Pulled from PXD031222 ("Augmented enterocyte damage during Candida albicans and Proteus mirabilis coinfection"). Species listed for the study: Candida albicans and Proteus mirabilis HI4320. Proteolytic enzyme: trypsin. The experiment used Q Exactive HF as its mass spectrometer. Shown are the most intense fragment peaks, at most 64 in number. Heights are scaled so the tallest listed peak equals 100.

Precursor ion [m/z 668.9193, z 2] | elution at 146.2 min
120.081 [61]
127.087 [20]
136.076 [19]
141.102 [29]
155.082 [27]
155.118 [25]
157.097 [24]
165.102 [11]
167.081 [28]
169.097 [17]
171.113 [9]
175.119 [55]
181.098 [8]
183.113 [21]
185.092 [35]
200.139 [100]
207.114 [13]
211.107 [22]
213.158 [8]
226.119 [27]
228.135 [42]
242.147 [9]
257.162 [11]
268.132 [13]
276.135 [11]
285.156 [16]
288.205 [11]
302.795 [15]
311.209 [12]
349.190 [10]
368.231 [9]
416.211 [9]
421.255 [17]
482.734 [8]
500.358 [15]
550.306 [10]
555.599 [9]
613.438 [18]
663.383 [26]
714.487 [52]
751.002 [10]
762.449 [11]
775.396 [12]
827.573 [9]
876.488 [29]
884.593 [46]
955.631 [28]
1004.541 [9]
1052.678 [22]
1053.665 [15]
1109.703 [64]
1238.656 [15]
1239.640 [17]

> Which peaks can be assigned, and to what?
a2+	200.139
y11+	1109.703
y1+	175.119
y6+	714.487
y8+	884.593
b2+	228.135
internal PA-CO	141.102
y9+	955.631
internal GP	155.082
internal GPA	226.119
b2-NH3+	211.107
y10+	1052.678
internal GP-CO	127.087
y5+	613.438
internal PA	169.097
b3+	285.156
y4+	500.358
b3-NH3+	268.132
y2+	288.205
a3+	257.162
internal IG	171.113
y7+	827.573
internal LV	213.158

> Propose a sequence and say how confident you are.
1. NIGPAGLTLVIIR, secure

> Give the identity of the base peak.
Peak at m/z 200.139, assigned a2+: the first 2 residues (NI), charge 1+, minus CO.